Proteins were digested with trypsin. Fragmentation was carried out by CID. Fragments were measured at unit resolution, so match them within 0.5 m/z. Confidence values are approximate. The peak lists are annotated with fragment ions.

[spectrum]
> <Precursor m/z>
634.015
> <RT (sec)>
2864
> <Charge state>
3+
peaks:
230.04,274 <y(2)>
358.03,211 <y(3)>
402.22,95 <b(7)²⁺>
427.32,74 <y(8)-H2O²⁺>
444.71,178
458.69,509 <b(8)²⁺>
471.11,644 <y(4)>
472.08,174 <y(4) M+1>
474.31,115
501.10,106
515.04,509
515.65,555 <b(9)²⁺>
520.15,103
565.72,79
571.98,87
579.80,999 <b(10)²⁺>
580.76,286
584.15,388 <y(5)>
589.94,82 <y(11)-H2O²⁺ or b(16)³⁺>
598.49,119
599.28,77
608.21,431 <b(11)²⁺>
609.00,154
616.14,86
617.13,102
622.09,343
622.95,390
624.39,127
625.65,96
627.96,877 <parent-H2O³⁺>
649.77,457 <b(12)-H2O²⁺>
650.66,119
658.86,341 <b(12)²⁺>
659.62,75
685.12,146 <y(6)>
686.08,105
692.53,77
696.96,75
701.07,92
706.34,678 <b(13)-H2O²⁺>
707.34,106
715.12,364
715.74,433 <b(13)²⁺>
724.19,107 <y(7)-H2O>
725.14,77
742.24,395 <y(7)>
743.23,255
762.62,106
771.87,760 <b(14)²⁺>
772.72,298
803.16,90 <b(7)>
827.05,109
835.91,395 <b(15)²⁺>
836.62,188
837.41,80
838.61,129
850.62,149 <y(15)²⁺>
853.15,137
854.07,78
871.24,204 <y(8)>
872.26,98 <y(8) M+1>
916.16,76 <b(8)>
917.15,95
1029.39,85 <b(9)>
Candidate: SLNDHHVLLEGTLLKPN
Reliability: very high, 99%
Other candidates: none
Chemical formula: C84H138N24O26 | Calculated monoisotopic mass: 1899.0214 Da | Cleavages seen: 10 of 16 | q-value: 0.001 | Precursor neutral mass: 1899.023 Da | Order not shown by the fragments: S1-L2, N3-V7, P16-N17